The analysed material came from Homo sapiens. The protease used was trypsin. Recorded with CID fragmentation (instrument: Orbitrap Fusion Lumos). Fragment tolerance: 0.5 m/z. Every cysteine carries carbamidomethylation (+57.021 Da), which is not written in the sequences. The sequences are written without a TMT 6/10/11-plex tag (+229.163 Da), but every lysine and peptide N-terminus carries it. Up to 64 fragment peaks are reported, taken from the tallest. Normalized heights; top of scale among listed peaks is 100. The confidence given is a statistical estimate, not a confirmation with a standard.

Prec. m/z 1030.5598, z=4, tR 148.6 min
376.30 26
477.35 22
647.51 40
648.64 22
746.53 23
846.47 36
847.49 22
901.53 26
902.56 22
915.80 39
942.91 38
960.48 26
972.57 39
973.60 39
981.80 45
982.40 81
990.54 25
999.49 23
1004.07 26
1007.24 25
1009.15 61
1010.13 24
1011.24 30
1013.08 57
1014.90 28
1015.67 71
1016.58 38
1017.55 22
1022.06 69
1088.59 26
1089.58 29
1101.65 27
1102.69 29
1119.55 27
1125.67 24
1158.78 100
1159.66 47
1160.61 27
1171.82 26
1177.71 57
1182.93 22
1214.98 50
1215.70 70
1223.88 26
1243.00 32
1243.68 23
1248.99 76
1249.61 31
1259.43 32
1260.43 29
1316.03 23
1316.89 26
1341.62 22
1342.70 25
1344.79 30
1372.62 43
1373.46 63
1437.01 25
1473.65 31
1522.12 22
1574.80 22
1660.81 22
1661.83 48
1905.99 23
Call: DTILQTVDLVSQETGEKEAN(deam)IQAVDSEVGLTK
ID confidence: possible, 40%
Other possibilities: DTILQTVDLVSQ(deam)ETGEKEANIQAVDSEVGLTK - unlikely, 20%; DTILQ(deam)TVDLVSQETGEKEANIQAVDSEVGLTK - unlikely, 15%; other - unlikely, 25%
Precursor neutral mass: 4118.210 Da
Explained peaks (best match): 376.30 y1, 477.35 y2, 647.51 y4, 648.64 y4 M+1, 746.53 y5, 901.53 b6, 1158.78 b17²⁺, 1316.03 b20²⁺, 1372.62 b21²⁺, 1437.01 b22²⁺, 1522.12 b24²⁺, 1660.81 y27²⁺